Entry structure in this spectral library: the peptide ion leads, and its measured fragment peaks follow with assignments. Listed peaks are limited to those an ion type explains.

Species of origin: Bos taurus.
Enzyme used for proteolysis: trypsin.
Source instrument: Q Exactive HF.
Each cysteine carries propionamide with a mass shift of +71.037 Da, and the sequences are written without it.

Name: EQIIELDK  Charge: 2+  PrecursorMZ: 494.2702
84.045 154 imm. E-18
84.081 150 imm. K-17
86.097 999 imm. L/I
88.040 29 imm. D
101.071 109 imm. Q
102.055 182 a1
129.102 166 y1-18
130.086 36 y1-17
147.112 142 y1
240.097 203 b2-18
241.080 30 b2-17
258.108 80 b2
262.139 115 y2
353.181 98 b3-18
356.217 56 IIE internal
375.224 126 y3
486.253 92 y4-18
504.267 205 y4
617.349 171 y5
730.432 109 y6
Reliability: confident, 99%

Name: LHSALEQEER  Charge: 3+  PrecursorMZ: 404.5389
84.045 648 imm. E-18
86.097 999 imm. L/I
101.071 284 imm. Q
102.055 589 imm. E
110.072 361 imm. H
158.093 107 y1-17
175.119 491 y1
251.150 285 b2
272.130 128 y4-18^2
286.151 95 y2-18
296.134 58 HSA internal
304.162 329 y2
320.173 83 b3-18
338.182 89 b3
391.208 298 b4-18
409.219 372 b4
415.197 87 y3-18
433.204 344 y3
494.308 83 a5
522.303 319 b5
544.235 264 y4-17
561.262 360 y4
651.349 71 b6
672.296 114 y5-18
690.306 83 y5
Reliability: confident, 99%